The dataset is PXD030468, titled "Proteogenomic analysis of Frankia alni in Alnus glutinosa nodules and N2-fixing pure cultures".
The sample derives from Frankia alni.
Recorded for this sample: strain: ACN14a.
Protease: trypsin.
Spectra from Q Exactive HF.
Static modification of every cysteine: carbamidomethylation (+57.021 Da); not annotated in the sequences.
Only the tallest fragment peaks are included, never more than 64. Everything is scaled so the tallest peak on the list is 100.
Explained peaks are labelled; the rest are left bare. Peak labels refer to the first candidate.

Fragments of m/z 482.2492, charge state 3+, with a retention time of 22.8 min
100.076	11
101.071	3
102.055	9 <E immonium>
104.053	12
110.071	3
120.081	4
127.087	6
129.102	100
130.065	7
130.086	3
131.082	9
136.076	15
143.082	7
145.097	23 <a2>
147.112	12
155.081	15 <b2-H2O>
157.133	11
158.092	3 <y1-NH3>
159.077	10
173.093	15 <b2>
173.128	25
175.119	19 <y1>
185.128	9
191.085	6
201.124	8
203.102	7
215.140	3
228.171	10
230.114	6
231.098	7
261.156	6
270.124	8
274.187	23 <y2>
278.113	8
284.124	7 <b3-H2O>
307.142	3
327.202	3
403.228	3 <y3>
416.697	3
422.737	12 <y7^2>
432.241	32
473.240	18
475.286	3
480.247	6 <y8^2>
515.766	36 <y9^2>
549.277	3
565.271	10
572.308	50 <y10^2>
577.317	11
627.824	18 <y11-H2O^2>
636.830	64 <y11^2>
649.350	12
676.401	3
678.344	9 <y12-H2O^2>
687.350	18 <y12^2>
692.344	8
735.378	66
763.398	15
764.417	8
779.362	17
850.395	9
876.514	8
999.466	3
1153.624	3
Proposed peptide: ATELADREGVEVR 99%
Modifications: none
Calculated monoisotopic mass: 1443.7318 Da
Precursor error: -4.1 ppm
Share of listed intensity explained: 37%
Bond coverage: 9 of 12
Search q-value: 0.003
From protein: Translation initiation factor IF-2 (infB, Q0RDS4)
Residues: 886-898
Species: Frankia alni
Measured neutral mass: 1443.726 Da